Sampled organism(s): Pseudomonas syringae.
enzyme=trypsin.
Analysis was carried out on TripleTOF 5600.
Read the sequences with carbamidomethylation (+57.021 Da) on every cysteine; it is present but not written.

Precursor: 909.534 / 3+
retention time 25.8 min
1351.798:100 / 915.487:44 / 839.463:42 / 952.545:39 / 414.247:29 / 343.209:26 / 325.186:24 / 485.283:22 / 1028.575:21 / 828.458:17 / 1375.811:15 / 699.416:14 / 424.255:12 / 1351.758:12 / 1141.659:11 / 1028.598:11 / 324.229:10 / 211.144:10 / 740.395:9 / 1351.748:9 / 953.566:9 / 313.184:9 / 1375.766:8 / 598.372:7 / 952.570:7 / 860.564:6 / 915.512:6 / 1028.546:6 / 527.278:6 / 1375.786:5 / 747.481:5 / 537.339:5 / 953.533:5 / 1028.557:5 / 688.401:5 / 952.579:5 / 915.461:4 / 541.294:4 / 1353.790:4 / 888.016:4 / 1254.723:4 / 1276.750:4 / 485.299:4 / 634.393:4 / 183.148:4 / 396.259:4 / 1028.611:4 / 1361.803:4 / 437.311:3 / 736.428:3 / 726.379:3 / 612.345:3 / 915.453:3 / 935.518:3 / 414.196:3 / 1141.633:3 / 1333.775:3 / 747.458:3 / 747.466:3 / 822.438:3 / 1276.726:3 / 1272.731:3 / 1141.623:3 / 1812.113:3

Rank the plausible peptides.
LAQIDAQVIPLNVPLLISETLAAPAR
Confidence: very strong, 99%

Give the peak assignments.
{"183.148": "internal IP-CO", "211.144": "internal IP", "313.184": "b3", "324.229": "internal IPL", "325.186": "internal PLN", "343.209": "y3", "414.196": "internal DAQV", "414.247": "y4", "424.255": "internal PLNV", "437.311": "internal PLLI", "485.283": "y5", "541.294": "b5", "598.372": "y6", "634.393": "internal PLNVPL", "699.416": "y7", "740.395": "b7", "822.438": "b8-NH3", "828.458": "y8", "839.463": "b8", "888.016": "y17++", "915.487": "y9", "935.518": "b9-NH3", "952.545": "b9", "1028.575": "y10", "1141.659": "y11", "1276.726": "b12", "1333.775": "y13-H2O", "1351.798": "y13", "1375.786": "b13", "1812.113": "b17"}

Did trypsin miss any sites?
No site was missed.

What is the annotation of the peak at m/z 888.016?
Identity of m/z 888.016: y17++ - the last 17 residues (PLNVPLLISETLAAPAR), charge 2+.

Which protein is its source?
Autotransporter domain-containing esterase (YA0595_09420, A0AAW4DY07), residues 239 to 264.